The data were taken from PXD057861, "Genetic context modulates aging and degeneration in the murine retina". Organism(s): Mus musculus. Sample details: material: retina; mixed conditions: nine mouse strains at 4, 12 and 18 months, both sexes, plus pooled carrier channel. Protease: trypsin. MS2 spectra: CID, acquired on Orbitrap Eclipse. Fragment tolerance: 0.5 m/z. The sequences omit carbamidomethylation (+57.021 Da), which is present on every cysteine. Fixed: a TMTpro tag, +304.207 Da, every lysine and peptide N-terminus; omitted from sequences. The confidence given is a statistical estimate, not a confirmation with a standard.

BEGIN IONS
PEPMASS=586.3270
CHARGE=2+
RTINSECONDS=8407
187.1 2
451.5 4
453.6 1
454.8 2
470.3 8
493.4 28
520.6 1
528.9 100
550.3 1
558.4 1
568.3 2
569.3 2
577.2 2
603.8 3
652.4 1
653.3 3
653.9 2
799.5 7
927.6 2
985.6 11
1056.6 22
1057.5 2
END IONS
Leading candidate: TVFFWAP
ID confidence: 0.99
Modifications: only the fixed ones
Chemical formula: C54[13C]7H83N9[15N]2O12
Error: -0.3 ppm
Matched intensity: 22%
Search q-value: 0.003
Protein: Mitochondrial pyruvate carrier 2 (Mpc2, Q9D023)
Protein positions: 40-46
Termini: one end was not made by the enzyme
Stretches of unproven order: T1-F3
Peaks accounted for: 1056.6 [b6], 985.6 [b5], 799.5 [b4], 187.1 [y2], 1057.5 [b6 13C], 652.4 [b3]